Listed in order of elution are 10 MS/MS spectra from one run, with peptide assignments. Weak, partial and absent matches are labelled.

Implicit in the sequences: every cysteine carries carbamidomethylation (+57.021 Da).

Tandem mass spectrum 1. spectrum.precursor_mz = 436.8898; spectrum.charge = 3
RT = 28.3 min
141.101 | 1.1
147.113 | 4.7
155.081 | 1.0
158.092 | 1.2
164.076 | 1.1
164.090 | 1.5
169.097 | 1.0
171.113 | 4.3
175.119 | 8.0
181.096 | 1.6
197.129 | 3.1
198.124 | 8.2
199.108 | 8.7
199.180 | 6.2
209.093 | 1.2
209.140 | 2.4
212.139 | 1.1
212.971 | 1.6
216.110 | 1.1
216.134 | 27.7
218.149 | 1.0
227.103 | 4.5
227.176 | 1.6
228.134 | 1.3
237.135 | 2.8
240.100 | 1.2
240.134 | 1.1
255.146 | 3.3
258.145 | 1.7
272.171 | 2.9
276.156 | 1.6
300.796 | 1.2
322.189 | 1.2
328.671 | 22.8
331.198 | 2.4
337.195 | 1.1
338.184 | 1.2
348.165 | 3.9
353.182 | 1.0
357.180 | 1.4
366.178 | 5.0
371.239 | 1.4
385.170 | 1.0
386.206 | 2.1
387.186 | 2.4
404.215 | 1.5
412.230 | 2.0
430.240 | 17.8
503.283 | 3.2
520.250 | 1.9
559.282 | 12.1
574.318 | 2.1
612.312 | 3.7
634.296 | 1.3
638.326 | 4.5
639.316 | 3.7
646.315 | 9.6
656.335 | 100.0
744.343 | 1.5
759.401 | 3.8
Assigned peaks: {"147.113": "y1", "209.140": "a2", "237.135": "b2", "258.145": "y2-H2O", "276.156": "y2", "338.184": "y6^2+", "348.165": "b3-H2O", "366.178": "b3", "386.206": "y3-H2O", "387.186": "y3-NH3", "404.215": "y3", "503.283": "y4", "520.250": "b5", "574.318": "y5", "634.296": "b6"}
ID: HVEPGNTAVQEK - 0.90
Molecular formula: C55H89N17O20; Monoisotopic mass: 1307.6470 Da; Matched intensity: 12%

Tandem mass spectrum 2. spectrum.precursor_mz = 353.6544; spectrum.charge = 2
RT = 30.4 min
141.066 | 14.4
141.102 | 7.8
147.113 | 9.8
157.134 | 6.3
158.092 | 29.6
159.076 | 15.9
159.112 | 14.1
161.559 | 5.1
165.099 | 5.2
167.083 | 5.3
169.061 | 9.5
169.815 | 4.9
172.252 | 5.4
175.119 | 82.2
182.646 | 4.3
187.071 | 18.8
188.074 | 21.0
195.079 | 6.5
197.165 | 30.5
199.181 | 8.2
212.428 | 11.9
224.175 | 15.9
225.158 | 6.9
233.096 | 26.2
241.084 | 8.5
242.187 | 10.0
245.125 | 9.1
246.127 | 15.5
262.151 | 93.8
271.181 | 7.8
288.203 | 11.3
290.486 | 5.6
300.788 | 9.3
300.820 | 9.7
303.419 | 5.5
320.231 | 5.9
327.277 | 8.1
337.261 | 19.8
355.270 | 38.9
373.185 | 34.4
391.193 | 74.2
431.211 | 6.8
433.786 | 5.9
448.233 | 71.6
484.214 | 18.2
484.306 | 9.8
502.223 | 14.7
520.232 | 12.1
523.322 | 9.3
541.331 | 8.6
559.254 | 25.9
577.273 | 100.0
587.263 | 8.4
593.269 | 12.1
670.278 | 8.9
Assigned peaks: {"147.113": "y1", "159.076": "a2", "169.061": "b2-H2O", "187.071": "b2", "502.223": "y6-H2O", "520.232": "y6"}
ID: ADGGDGSK - 0.80 / something else - 0.20

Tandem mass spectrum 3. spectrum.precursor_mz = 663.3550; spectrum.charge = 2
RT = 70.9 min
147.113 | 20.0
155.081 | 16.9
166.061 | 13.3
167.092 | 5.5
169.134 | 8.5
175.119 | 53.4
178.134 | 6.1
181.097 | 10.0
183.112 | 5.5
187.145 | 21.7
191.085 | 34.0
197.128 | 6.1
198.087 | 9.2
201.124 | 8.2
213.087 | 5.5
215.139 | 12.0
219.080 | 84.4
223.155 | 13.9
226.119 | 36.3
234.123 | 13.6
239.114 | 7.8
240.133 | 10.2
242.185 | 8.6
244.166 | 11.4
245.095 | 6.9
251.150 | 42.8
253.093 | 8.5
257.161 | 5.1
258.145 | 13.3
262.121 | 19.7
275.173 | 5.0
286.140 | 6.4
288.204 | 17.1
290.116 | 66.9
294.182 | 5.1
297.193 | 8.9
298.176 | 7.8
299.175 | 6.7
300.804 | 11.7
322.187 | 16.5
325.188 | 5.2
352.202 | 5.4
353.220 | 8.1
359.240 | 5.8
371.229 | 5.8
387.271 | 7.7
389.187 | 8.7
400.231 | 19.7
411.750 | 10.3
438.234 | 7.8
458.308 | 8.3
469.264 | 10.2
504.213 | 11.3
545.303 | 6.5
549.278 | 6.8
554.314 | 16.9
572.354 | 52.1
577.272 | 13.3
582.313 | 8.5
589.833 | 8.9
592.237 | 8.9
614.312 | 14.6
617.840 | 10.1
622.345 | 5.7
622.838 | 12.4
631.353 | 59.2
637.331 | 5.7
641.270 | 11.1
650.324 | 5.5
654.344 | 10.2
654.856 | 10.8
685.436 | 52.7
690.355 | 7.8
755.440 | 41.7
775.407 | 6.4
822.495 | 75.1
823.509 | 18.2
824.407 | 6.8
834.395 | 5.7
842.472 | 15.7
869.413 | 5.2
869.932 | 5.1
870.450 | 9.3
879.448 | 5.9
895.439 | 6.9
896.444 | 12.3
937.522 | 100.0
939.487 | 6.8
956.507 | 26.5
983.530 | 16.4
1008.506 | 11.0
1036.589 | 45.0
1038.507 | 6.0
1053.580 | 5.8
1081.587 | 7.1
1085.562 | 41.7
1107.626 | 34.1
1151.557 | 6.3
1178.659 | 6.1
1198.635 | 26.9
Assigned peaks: {"155.081": "b2-CH4SO", "175.119": "y1", "191.085": "a2", "219.080": "b2", "223.155": "int(HI-CO)", "226.119": "b3-CH4SO", "251.150": "int(HI)", "253.093": "int(DH)", "262.121": "a3", "286.140": "int(AVD)", "288.204": "y2", "290.116": "b3", "325.188": "b4-CH4SO", "387.271": "y3", "389.187": "b4", "411.750": "y7^2+", "458.308": "y4", "469.264": "y8^2+", "504.213": "b5", "554.314": "y10^2+", "572.354": "y5", "577.272": "b6-CH4SO", "589.833": "y11^2+", "631.353": "precursor-CH4SO^2+", "641.270": "b6", "654.344": "precursor-H2O^2+", "685.436": "y6", "690.355": "b7-CH4SO", "822.495": "y7", "937.522": "y8", "1036.589": "y9", "1038.507": "b10", "1107.626": "y10", "1178.659": "y11"}
ID: M[Oxidation]AAVDHINAVLR - 0.99
Molecular formula: C56H96N18O17S; Monoisotopic mass: 1324.6922 Da; Matched intensity: 58%

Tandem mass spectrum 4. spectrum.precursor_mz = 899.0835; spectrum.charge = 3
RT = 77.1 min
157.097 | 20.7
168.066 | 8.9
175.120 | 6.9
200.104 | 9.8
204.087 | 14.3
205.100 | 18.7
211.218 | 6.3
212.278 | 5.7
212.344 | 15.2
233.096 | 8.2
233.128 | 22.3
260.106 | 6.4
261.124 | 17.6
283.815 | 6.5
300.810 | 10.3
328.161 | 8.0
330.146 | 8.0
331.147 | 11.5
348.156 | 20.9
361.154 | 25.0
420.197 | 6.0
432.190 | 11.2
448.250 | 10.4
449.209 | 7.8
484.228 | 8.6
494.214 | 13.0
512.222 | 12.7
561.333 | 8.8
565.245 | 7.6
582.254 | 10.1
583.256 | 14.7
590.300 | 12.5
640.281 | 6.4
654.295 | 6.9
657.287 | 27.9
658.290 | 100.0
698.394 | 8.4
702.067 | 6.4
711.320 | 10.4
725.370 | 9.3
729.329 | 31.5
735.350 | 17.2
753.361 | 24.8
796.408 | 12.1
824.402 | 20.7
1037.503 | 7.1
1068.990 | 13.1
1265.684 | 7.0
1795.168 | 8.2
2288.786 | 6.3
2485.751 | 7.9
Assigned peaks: {"175.120": "y1", "205.100": "a2", "233.096": "b2", "361.154": "b3", "432.190": "b4", "448.250": "y4", "561.333": "y5", "640.281": "b6-NH3", "698.394": "y6"}
ID: TMQAQPYSTM[Oxidation]HNSNNYLHLSVSR - 0.90
Molecular formula: C113H175N35O38S2; Monoisotopic mass: 2694.2279 Da; Matched intensity: 15%

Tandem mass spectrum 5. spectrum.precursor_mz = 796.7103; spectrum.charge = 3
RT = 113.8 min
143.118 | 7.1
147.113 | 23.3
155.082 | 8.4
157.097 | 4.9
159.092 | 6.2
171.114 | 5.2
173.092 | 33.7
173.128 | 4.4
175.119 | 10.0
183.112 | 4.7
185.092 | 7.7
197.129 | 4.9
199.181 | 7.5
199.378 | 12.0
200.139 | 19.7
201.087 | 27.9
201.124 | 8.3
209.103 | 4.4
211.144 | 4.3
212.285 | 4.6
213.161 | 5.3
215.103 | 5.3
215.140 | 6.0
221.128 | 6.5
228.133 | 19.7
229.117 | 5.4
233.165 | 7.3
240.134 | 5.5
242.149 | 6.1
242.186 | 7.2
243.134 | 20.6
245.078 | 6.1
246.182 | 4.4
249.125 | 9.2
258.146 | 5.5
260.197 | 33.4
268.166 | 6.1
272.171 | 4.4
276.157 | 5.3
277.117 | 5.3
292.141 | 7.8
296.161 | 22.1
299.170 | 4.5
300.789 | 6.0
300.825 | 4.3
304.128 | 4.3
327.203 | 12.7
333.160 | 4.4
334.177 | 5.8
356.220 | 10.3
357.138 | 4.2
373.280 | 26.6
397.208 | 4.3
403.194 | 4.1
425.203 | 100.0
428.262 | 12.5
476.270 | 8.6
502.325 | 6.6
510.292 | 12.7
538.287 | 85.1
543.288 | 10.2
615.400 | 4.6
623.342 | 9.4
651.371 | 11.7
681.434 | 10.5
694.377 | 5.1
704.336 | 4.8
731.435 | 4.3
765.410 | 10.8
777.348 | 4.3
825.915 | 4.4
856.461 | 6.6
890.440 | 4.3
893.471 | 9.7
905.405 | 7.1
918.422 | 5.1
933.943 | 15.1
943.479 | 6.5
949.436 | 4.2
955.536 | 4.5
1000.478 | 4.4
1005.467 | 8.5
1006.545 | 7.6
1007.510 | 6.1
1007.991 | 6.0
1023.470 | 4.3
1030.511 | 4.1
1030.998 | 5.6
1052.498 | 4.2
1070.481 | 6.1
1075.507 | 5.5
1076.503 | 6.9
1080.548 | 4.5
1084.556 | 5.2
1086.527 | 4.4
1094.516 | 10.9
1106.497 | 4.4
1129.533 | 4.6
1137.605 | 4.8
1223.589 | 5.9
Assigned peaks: {"147.113": "y1", "173.092": "a2", "201.087": "b2", "258.146": "y2-H2O", "276.157": "y2", "357.138": "b4-H2O", "476.270": "y4", "623.342": "y5", "694.377": "y6", "765.410": "y7", "825.915": "y14^2+", "890.440": "y15^2+", "893.471": "y8", "933.943": "y16^2+", "1006.545": "y9", "1094.516": "y19^2+"}
ID: AESSFSEEEEEKLQAAFSLEK - 0.99
Molecular formula: C103H158N24O41; Monoisotopic mass: 2387.1016 Da; Matched intensity: 19%

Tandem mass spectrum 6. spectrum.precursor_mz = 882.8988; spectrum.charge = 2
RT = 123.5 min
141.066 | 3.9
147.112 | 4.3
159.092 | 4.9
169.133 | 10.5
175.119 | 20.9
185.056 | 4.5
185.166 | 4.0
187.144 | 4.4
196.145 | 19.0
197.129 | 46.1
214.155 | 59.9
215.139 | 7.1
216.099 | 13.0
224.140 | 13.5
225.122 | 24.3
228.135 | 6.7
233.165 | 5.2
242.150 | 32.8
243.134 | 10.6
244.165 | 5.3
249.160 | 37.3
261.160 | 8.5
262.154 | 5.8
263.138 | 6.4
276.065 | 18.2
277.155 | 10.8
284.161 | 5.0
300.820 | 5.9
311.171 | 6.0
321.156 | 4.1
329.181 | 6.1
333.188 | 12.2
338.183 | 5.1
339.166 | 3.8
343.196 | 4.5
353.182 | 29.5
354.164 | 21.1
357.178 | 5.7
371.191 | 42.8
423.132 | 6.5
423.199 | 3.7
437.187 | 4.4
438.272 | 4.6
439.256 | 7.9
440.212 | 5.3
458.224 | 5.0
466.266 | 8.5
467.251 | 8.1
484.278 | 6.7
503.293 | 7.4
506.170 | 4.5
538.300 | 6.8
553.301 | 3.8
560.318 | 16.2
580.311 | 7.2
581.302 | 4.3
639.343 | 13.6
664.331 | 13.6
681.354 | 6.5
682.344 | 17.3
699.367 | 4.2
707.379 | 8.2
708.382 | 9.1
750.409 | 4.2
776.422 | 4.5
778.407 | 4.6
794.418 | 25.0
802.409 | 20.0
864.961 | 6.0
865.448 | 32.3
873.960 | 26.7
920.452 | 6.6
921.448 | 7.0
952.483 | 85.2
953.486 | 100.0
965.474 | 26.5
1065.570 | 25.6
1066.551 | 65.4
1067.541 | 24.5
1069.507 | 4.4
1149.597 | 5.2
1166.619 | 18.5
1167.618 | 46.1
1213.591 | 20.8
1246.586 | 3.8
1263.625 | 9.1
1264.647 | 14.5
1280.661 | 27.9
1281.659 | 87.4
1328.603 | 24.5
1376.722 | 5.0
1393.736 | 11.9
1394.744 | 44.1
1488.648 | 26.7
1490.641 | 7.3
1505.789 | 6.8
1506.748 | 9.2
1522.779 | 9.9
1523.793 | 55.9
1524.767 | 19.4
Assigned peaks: {"175.119": "y1", "249.160": "a2", "277.155": "b2", "321.156": "y2-NH3", "338.183": "y2", "437.187": "b3", "538.300": "y4", "639.343": "y5", "802.409": "y6", "965.474": "y7", "1213.591": "y9", "1488.648": "y11"}
ID: YLCDFTYYTSLYR - 0.90
Molecular formula: C83H113N17O24S; Monoisotopic mass: 1763.7865 Da; Matched intensity: 12%
Looks chimeric with: QIEINTISASFGGLASR (2+), giving b2 242.150, y2 262.154, y3 333.188, b3 371.191, b4 484.278, y5 503.293, y6 560.318, b6 699.367, y7 707.379, y8 794.418, y9 865.448, y10 952.483, y11 1065.570, y12 1166.619, y13 1280.661, y14 1393.736, y15 1522.779

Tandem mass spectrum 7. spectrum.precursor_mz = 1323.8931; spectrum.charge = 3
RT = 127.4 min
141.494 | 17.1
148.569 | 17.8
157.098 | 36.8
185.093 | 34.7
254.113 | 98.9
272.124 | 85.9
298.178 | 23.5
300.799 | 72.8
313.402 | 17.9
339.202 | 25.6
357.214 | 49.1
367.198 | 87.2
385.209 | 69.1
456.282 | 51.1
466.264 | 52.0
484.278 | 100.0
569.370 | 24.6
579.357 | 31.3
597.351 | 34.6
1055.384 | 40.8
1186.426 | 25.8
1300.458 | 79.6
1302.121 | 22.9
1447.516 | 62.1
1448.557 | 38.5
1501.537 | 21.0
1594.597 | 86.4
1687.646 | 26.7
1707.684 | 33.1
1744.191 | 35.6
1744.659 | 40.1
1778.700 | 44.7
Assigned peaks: {"157.098": "a2", "185.093": "b2", "254.113": "b3-H2O", "272.124": "b3", "298.178": "int(PSI)", "357.214": "a4", "367.198": "b4-H2O", "385.209": "b4", "456.282": "a5", "466.264": "b5-H2O", "484.278": "b5", "579.357": "b6-H2O", "597.351": "b6", "1055.384": "y9", "1186.426": "y10", "1300.458": "y11", "1447.516": "y12", "1594.597": "y13", "1707.684": "y14", "1778.700": "y15"}
ID: SPSIVLADADMDHAVDQCHEALFFNMGQCCCAGSR - 0.90
Molecular formula: C162H249N49O56S6; Monoisotopic mass: 3968.6467 Da; Matched intensity: 76%

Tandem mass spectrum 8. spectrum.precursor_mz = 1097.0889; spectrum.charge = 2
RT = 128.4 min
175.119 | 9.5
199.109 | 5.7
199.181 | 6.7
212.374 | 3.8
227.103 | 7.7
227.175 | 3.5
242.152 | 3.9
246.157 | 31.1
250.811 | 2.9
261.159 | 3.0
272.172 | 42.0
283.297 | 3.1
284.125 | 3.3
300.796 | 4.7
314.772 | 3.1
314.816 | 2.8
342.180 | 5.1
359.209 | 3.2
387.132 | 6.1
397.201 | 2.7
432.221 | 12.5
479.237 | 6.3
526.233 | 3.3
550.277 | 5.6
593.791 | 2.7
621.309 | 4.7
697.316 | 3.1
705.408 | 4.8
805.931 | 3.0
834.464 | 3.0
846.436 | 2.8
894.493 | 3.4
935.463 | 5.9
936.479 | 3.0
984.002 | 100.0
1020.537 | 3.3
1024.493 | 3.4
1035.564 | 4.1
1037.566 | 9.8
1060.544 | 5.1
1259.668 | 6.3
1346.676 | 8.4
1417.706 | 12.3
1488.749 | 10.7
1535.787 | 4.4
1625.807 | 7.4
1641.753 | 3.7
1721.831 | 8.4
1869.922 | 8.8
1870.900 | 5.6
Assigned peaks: {"175.119": "y1", "199.181": "a2", "227.175": "b2", "246.157": "y2", "342.180": "int(PPF)", "432.221": "y4", "479.237": "int(PPFH)", "550.277": "int(PPFHA)", "621.309": "int(PPFHAA)", "705.408": "b6", "846.436": "y8", "935.463": "y18^2+", "984.002": "y19^2+", "1060.544": "y10", "1259.668": "y12", "1346.676": "y13", "1417.706": "y14", "1488.749": "y15", "1625.807": "y16", "1869.922": "y18"}
ID: LIPPFHAASAQLTSLVDADAR - 0.99
Molecular formula: C98H157N27O30; Monoisotopic mass: 2192.1590 Da; Matched intensity: 61%

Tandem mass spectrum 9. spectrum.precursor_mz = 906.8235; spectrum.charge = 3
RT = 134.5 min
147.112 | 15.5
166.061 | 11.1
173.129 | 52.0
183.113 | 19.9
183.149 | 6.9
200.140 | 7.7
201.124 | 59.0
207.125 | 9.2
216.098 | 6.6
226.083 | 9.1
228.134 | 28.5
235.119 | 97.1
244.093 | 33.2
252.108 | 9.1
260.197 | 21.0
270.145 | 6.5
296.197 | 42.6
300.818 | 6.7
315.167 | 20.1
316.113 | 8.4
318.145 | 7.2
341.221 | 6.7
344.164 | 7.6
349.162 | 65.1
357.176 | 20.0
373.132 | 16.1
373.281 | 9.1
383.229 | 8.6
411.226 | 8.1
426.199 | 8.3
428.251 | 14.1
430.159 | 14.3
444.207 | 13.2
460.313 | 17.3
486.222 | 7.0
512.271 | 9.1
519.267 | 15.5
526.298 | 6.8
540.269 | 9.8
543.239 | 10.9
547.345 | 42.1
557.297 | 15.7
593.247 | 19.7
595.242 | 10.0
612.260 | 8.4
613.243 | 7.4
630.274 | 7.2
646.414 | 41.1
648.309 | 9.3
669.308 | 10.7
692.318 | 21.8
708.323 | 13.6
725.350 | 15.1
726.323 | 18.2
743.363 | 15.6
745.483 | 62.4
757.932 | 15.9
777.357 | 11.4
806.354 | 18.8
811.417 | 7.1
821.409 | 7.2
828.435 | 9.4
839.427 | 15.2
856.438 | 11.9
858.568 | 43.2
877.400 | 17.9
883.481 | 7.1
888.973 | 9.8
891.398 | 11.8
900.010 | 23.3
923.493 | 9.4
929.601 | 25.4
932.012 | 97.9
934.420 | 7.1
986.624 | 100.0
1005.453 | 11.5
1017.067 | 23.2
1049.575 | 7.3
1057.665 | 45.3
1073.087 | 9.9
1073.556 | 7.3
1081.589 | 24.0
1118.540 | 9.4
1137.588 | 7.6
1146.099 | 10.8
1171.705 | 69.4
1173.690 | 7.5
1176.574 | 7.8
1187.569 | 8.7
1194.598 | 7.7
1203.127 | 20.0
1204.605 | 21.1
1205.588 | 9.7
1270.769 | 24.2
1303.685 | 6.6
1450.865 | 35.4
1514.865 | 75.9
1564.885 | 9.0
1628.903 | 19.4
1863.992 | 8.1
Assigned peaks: {"147.112": "y1", "173.129": "a2", "183.113": "b2-H2O", "200.140": "int(LN-CO)", "201.124": "b2", "207.125": "int(PH-CO)", "216.098": "int(NE-CO)", "226.083": "int(NE-H2O)", "228.134": "int(LN)", "235.119": "int(PH)", "244.093": "int(NE)", "252.108": "int(HN)", "260.197": "y2", "296.197": "b3-H2O", "315.167": "int(SLN)", "316.113": "int(EEG)", "341.221": "int(GAIV)", "344.164": "int(PM[Oxidation]V)", "349.162": "int(PHN)", "357.176": "int(LNE)", "373.281": "y3", "411.226": "b4-NH3", "428.251": "b4", "430.159": "int(NEEG)", "444.207": "int(SLNE)", "460.313": "y4", "486.222": "int(LNEE)", "540.269": "b5-NH3", "547.345": "y5", "557.297": "b5", "593.247": "int(PHNPM[Oxidation])", "646.414": "y6", "669.308": "b6-NH3", "692.318": "int(PHNPM[Oxidation]V)", "725.350": "b7-H2O", "726.323": "b7-NH3", "743.363": "b7", "745.483": "y7", "757.932": "y15^2+", "839.427": "b8-NH3", "856.438": "b8", "858.568": "y8", "883.481": "y17^2+", "900.010": "y18-CH4SO^2+", "923.493": "y18-NH3^2+", "929.601": "y9", "932.012": "y18^2+", "986.624": "y10", "1017.067": "y20^2+", "1057.665": "y11", "1073.087": "y21-NH3^2+", "1081.589": "y21^2+", "1137.588": "y22-NH3^2+", "1146.099": "y22^2+", "1171.705": "y12", "1187.569": "b11-NH3", "1203.127": "y23^2+", "1204.605": "b11", "1270.769": "y13", "1450.865": "y15-CH4SO", "1514.865": "y15", "1628.903": "y16"}
ID: LSLNEEGIPHNPM[Oxidation]VNAGAIVVSSLIK - 0.99
Molecular formula: C119H200N32O38S; Monoisotopic mass: 2717.4422 Da; Matched intensity: 82%

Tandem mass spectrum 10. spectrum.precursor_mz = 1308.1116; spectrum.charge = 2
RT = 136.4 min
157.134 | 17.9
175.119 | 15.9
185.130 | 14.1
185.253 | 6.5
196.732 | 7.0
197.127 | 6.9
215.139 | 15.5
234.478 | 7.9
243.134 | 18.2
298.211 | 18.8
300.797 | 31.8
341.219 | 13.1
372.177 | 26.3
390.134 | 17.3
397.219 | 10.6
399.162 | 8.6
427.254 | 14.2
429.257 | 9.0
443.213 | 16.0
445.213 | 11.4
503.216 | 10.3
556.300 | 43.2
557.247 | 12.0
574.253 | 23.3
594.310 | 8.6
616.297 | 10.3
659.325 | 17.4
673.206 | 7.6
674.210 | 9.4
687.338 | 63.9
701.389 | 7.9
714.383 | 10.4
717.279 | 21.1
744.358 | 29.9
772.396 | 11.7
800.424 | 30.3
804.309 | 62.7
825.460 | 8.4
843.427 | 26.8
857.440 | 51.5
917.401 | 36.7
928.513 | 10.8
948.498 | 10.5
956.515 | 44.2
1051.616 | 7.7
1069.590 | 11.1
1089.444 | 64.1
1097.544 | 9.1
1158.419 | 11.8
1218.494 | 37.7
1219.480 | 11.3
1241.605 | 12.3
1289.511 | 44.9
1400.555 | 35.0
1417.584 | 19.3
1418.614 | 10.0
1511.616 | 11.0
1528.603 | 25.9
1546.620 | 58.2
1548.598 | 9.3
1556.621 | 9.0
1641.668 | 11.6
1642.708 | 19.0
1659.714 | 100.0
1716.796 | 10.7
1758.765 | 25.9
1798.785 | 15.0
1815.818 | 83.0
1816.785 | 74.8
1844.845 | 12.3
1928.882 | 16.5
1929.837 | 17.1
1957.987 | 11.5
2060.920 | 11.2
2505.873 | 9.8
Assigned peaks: {"157.134": "a2", "185.130": "b2", "243.134": "y2-NH3", "298.211": "b3", "372.177": "int(IEE)", "390.134": "int(EEM)", "397.219": "y3", "427.254": "b4", "503.216": "int(IEEM)", "556.300": "b5", "557.247": "y4", "687.338": "b6", "717.279": "y5", "800.424": "b7", "804.309": "y6", "857.440": "b8", "917.401": "y7", "928.513": "a9", "956.515": "b9", "1069.590": "b10", "1089.444": "y9", "1218.494": "y10", "1289.511": "y11", "1400.555": "y12-NH3", "1417.584": "y12", "1528.603": "y13-H2O", "1546.620": "y13", "1641.668": "y14-H2O", "1642.708": "y14-NH3", "1659.714": "y14", "1758.765": "y15", "1798.785": "y16-NH3", "1815.818": "y16", "1928.882": "y17"}
ID: AIIEEMLGVLEQAEGDISCCHQL - 0.99
Molecular formula: C109H179N29O39S3; Monoisotopic mass: 2614.2077 Da; Matched intensity: 66%

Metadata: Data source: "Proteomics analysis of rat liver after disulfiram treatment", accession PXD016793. Derived from Rattus norvegicus. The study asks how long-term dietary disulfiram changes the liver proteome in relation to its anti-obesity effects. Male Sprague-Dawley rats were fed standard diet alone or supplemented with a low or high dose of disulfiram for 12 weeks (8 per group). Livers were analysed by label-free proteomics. The sample: strain: Sprague-Dawley; material: liver; treatment: none (standard diet alone); dose: 0 mg/kg body weight; medium: standard diet; time: 12 weeks. Protein digestion was performed with trypsin. The peptide ions were fragmented by HCD; the mass spectrometer was Q Exactive.